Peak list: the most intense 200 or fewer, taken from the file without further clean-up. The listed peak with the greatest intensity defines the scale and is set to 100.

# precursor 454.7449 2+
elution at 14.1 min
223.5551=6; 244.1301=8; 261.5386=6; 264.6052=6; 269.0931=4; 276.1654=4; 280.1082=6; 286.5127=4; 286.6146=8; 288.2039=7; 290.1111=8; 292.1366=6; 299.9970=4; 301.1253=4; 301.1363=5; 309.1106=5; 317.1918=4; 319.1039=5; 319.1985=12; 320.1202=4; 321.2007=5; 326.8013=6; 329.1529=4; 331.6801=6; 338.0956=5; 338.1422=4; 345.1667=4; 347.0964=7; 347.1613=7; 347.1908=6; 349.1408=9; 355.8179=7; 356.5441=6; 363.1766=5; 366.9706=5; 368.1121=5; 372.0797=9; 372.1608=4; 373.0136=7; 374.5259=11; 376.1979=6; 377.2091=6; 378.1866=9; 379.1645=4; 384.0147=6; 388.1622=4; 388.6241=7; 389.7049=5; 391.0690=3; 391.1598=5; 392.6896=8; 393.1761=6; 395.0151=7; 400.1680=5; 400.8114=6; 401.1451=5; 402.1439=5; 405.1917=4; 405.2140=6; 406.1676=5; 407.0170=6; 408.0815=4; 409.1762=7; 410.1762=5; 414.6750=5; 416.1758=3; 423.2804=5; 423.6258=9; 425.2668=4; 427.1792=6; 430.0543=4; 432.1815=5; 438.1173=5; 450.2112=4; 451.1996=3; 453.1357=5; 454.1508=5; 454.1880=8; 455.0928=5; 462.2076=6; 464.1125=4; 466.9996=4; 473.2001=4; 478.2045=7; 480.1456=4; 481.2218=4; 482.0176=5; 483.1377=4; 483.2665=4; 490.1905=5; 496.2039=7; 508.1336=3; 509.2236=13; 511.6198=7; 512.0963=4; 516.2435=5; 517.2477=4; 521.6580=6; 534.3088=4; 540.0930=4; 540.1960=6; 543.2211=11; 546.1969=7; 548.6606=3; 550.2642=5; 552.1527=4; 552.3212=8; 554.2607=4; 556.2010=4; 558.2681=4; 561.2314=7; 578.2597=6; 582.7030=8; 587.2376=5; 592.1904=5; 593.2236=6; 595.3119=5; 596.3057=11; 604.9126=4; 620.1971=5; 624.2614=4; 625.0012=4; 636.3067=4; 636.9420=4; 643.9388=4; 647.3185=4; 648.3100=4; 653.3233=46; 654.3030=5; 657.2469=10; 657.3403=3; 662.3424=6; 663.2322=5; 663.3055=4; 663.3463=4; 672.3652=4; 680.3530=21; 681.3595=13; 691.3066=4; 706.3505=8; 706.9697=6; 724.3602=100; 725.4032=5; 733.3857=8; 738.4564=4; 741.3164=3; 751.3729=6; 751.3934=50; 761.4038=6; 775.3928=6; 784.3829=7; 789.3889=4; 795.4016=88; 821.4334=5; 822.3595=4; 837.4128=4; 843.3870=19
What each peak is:
y3+ +TAK: 319.20
y5+ +NY: 596.31
y6+ +G: 653.32
y7+ +A: 724.36
y8+ +A: 795.40
y6-NH3+: 636.31
y7-H2O+: 706.35
internal NYT: 379.16
Possible peptides:
- LAAGNYTAK | 99%
Modifications: none
Molecular formula: C40H65N11O13
Precursor error: -1.2 ppm
Share of listed intensity explained: 24%
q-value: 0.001
From protein: TonB-dependent receptor (CCNA_00573, A0A0H3C423)
Location: 621-629
Protein's organism: Caulobacter vibrioides
Precursor neutral mass: 907.475 Da
Order not fixed by the main ion series: N5-Y6, T7-K9

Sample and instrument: Organism: Caulobacter vibrioides NA1000. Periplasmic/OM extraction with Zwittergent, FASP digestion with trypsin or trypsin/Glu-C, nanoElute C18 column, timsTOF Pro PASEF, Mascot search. Conditions of this sample: strain: NA1000; medium: PYE. Digestion protease: trypsin. For these measurements the instrument was timsTOF Pro.